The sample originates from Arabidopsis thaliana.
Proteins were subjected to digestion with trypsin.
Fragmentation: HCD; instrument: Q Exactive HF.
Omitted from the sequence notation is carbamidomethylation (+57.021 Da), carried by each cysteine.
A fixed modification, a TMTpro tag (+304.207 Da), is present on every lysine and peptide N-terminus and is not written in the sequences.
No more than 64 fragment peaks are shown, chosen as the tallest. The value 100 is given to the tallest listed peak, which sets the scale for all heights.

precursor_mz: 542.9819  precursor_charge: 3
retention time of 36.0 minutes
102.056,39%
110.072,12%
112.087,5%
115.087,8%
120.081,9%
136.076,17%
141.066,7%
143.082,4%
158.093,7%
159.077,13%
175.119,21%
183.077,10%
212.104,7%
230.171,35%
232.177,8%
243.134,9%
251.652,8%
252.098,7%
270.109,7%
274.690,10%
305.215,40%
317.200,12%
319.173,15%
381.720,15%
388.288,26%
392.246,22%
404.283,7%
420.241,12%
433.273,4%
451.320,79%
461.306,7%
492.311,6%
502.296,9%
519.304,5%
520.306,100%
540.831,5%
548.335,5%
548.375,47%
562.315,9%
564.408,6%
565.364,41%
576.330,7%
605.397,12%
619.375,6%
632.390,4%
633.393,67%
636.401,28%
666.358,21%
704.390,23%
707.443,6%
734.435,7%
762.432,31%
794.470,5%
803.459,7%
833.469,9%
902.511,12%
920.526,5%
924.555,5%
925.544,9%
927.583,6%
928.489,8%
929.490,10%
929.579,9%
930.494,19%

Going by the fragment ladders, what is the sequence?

From precursor m/z 542.9819 and charge 3+, the neutral mass comes to 1625.924 Da.

y series read C-terminus first; origin at water plus a proton (19.018):
y1 451.320: +432.302 = K(+304.21)
y2 565.364: +114.044 = N
y3 636.401: +71.037 = A
y4 707.443: +71.042 = A
y5 794.470: +87.027 = S
From the last y ion to the whole peptide (MH+): 832.46 = an unread stretch

Beginning at a proton (1.007), read the b ions from the N-terminus:
b1 392.246: +391.239 = S with the terminal +304.21
b2 520.306: +128.060 = Q
b3 633.393: +113.087 = L/I
b4 762.432: +129.039 = E
b5 833.469: +71.037 = A

This spectrum was matched to SQLEASAANK, which has a computed mass of 1625.923 Da. Telling L from I takes more than these masses.

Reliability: firm
Annotation:
ion	m/z
y1	451.320
y2	565.364
y3	636.401
y4	707.443
y5	794.470
b1	392.246
b2	520.306
b3	633.393
b4	762.432
b5	833.469
y2-NH3	548.335
y3-NH3	619.375
b2-H2O	502.296
a2	492.311
a3	605.397
a4	734.435
internal AA-CO	115.087
internal AS-H2O	141.066
internal AA	143.082
internal AS	159.077
internal LE	243.134
Imm-E	102.056
cleaved tag	305.215